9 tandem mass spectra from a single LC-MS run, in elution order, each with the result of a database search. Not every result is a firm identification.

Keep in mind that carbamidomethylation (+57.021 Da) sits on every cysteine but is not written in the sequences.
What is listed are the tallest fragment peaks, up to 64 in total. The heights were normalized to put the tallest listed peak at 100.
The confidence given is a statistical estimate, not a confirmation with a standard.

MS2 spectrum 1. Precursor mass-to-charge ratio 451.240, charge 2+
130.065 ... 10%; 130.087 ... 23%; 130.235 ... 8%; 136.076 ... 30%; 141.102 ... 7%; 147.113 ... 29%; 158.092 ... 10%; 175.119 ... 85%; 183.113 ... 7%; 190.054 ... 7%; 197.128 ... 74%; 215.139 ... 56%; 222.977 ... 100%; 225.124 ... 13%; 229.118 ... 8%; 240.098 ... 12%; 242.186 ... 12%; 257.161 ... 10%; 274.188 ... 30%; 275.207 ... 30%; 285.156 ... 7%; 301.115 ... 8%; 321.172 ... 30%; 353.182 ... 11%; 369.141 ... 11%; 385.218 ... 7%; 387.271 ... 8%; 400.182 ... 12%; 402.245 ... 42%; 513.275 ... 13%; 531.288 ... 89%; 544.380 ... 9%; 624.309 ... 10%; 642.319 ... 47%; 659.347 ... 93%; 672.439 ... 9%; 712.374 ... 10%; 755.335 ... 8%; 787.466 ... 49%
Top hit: ELQEQVR
Reliability: 0.95
Mods: none; Explained intensity: 52%; Bond coverage: 5 of 6; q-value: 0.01; From protein: Uncharacterized protein ycf37 (KK1_007428, A0A151U644)
Annotation:
175.119	y1
274.188	y2
402.245	y3
531.288	y4
659.347	y5
158.092	y1-NH3
257.161	y2-NH3
385.218	y3-NH3
513.275	y4-H2O
642.319	y5-NH3
321.172	y5-H2O^2+
225.124	b2-H2O
353.182	b3-H2O
215.139	a2

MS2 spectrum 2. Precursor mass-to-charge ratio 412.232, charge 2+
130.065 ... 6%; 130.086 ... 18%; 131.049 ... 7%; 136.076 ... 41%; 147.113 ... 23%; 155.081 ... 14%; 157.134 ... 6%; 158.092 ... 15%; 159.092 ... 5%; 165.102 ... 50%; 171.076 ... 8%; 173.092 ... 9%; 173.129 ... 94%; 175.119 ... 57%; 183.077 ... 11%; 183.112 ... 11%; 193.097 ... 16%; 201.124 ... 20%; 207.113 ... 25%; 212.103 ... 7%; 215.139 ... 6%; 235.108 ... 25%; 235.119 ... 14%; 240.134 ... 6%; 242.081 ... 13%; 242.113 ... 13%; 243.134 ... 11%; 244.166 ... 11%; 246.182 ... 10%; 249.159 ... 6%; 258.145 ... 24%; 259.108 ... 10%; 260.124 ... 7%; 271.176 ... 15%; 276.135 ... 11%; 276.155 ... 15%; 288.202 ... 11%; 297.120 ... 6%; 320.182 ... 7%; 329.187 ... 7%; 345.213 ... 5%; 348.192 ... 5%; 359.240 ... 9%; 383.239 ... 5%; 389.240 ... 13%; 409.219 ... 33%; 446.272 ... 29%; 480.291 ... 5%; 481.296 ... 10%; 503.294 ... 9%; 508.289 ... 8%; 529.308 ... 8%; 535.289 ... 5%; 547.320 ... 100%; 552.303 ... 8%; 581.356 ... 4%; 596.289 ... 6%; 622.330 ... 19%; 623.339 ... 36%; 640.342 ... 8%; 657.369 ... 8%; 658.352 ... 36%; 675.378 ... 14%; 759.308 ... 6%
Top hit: TVAYIEK
Reliability: 0.90
Mods: none; Explained intensity: 30%; Bond coverage: 5 of 6; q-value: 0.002; From protein: FAD-dependent oxidoreductase domain-containing protein 1 (KK1_044491, A0A151QWA6)
Annotation:
147.113	y1
276.155	y2
389.240	y3
552.303	y4
623.339	y5
201.124	b2
130.086	y1-NH3
258.145	y2-H2O
183.112	b2-H2O
173.129	a2
244.166	a3
348.192	AYI internal
136.076	imm(Y)

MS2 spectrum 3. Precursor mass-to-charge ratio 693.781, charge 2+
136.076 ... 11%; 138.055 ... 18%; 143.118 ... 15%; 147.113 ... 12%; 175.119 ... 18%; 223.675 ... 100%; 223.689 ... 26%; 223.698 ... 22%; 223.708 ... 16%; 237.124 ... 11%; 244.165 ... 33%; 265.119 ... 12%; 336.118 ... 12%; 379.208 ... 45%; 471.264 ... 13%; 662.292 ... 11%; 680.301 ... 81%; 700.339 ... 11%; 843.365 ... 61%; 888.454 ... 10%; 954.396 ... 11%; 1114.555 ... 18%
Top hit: EGDNQYGEDFGR
Reliability: 0.90
Mods: none; Explained intensity: 42%; Bond coverage: 4 of 11; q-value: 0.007; From protein: glucan endo-1,3-beta-D-glucosidase (KK1_048046, A0A151UGM6)
Annotation:
175.119	y1
379.208	y3
680.301	y6
843.365	y7
662.292	y6-H2O
954.396	y8-NH3
136.076	imm(Y)

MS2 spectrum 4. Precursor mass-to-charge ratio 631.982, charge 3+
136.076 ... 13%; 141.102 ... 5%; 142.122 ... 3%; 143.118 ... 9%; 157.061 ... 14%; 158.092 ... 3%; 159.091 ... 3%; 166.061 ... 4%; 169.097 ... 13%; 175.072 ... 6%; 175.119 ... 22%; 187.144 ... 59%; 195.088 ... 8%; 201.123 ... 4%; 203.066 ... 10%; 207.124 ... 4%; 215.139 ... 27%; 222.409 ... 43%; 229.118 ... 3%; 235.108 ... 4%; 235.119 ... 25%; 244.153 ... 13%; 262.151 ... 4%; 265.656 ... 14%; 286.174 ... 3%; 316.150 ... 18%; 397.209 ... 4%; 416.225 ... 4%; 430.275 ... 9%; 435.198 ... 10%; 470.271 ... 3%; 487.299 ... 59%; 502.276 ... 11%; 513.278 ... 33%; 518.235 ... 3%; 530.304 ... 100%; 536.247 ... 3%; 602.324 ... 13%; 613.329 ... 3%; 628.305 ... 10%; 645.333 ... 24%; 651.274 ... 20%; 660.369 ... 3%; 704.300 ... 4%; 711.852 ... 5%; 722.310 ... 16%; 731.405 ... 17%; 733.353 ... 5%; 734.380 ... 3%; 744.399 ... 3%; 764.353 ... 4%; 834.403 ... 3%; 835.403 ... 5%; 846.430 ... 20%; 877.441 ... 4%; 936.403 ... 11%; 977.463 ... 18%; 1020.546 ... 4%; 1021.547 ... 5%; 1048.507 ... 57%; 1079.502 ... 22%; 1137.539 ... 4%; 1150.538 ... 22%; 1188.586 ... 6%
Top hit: none found

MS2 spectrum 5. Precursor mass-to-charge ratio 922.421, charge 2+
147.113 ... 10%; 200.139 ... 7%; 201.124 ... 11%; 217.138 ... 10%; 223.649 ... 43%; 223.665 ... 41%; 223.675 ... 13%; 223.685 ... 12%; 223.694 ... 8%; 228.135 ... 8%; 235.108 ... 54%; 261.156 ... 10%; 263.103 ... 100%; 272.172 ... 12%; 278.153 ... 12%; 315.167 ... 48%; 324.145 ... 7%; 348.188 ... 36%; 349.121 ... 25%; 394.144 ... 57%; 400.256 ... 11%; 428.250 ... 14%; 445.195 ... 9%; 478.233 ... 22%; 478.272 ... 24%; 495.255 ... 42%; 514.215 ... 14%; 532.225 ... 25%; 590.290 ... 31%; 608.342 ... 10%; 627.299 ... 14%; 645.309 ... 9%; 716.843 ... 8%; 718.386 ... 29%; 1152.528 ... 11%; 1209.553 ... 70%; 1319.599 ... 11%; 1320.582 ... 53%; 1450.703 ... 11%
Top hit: not identified

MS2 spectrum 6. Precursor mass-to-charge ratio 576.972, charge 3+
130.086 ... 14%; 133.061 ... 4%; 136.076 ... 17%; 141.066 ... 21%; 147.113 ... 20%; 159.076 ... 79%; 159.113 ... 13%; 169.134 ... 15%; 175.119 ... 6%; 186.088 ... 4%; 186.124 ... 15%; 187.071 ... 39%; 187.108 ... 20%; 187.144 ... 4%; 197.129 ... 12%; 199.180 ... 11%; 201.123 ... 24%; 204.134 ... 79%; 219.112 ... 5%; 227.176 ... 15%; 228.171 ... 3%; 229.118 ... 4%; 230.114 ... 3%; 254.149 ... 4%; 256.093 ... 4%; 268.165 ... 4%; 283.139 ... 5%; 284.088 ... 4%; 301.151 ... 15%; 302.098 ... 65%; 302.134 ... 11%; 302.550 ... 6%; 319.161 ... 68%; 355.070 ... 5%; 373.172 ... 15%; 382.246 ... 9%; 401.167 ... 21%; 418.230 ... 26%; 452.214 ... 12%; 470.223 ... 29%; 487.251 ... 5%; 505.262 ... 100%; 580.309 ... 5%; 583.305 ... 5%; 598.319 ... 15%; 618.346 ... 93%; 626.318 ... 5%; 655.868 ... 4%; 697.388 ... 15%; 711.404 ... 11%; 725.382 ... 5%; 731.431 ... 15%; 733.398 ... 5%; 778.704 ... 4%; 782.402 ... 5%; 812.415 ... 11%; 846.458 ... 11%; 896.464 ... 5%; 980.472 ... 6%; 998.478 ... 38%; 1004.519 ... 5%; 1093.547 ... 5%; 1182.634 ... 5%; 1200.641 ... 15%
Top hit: unassigned

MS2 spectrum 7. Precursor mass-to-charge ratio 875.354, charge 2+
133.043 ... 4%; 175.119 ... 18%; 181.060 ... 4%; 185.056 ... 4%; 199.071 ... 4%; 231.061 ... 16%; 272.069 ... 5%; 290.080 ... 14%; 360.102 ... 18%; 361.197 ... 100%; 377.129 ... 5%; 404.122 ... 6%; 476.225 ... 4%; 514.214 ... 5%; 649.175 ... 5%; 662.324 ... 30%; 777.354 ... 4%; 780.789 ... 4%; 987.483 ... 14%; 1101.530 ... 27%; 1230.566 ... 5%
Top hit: no reliable match

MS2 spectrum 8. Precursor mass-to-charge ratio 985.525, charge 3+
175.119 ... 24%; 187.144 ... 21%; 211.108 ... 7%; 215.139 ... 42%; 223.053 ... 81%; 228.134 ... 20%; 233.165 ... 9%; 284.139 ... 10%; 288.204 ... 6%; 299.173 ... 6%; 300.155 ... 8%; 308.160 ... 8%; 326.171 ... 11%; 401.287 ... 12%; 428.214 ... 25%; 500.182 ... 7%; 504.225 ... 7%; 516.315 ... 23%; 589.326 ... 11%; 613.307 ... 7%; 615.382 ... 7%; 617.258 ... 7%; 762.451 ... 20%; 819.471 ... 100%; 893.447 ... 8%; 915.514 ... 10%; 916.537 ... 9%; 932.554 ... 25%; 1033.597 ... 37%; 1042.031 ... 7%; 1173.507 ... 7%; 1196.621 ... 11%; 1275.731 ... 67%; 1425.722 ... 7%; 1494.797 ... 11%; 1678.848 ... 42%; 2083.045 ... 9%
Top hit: unassigned

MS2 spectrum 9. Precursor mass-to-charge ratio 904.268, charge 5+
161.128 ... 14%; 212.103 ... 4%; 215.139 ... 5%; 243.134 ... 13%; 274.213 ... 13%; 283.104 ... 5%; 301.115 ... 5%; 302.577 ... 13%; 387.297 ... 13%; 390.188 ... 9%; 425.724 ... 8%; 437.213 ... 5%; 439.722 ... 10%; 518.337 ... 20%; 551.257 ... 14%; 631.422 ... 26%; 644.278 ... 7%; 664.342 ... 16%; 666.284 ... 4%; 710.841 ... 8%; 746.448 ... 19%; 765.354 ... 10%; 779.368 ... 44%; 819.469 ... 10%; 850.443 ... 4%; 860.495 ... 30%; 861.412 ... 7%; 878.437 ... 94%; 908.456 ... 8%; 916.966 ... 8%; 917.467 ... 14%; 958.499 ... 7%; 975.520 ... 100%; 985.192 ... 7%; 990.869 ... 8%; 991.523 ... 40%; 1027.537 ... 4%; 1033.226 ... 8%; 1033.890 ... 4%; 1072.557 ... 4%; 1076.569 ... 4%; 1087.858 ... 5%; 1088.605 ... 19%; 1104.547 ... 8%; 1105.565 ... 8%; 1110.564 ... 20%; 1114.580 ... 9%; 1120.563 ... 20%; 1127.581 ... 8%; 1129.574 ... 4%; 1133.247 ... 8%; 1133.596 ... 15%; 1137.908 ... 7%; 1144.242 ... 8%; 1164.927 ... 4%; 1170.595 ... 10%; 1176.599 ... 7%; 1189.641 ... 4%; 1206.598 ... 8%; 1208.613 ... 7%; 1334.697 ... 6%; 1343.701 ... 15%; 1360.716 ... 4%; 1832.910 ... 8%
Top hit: no reliable match

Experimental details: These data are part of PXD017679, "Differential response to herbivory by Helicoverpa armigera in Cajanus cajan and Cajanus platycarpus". The sample was taken from Cajanus cajan. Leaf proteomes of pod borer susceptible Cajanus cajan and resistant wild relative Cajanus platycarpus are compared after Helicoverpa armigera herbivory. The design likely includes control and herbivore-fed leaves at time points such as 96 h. Experimental condition: material: leaf. Enzymatic digestion was performed using trypsin. Measured on Q Exactive HF.